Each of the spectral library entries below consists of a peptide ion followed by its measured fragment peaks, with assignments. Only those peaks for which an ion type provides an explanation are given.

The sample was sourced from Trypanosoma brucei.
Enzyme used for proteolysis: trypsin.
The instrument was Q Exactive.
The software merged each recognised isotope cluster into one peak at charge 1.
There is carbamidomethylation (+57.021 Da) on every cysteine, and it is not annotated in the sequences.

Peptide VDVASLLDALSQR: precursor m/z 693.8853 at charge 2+
{175.1193, 33} = y1+
{201.1234, 33} = internal SL
{314.1722, 34} = b3+
{390.2113, 22} = y3+
{574.3298, 68} = y5+
{689.3559, 52} = y6+
{802.4363, 100} = y7+
{915.5257, 21} = y8+
{1002.5485, 42} = y9+
{1073.6012, 28} = y10+
Estimated confidence: 99%

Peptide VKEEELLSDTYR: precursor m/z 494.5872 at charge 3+
{102.0554, 17} = immonium E
{136.0758, 24} = immonium Y
{158.0928, 5} = y1-NH3+
{173.1287, 7} = internal LS-CO
{175.0716, 6} = internal SD-CO
{175.1192, 23} = y1+
{183.1133, 13} = internal LS-H2O
{185.0561, 4} = internal SD-H2O
{201.1232, 11} = internal LS
{203.0667, 7} = internal SD
{217.0814, 4} = internal DT
{228.1714, 4} = b2+
{321.1556, 4} = y2-NH3+
{338.1811, 7} = y2+
{357.2125, 5} = b3+
{370.1240, 4} = internal EEE-H2O
{388.1349, 5} = internal EEE
{439.2311, 45} = y3+
{501.2211, 5} = internal EEEL
{554.2550, 22} = y4+
{615.2950, 9} = b5+
{623.2791, 8} = y5-H2O+
{641.2892, 100} = y5+
{700.3864, 5} = a6+
{710.3719, 9} = b6-H2O+
{728.3829, 29} = b6+
{736.3598, 6} = y6-H2O+
{754.3703, 21} = y6+
Estimated confidence: 98%

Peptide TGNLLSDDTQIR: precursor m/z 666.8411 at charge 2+
{101.0714, 13} = immonium Q
{158.0922, 8} = y1-NH3+
{175.1190, 26} = y1+
{273.1197, 68} = b3+
{358.2078, 10} = a4+
{386.2053, 17} = b4+
{517.3111, 13} = y4+
{632.3387, 12} = y5+
{747.3625, 18} = y6+
{834.3955, 100} = y7+
{947.4798, 61} = y8+
Estimated confidence: 99%

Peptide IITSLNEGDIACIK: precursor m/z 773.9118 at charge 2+
{102.0555, 23} = immonium E
{129.1024, 56} = y1-H2O+
{130.0866, 15} = y1-NH3+
{147.1131, 47} = y1+
{199.1803, 100} = a2+
{227.1755, 45} = b2+
{420.2285, 11} = y3+
{491.2636, 24} = y4+
{604.3431, 16} = y5+
{776.3956, 18} = y7+
{1019.4946, 61} = y9+
{1320.6324, 49} = y12+
Estimated confidence: 98%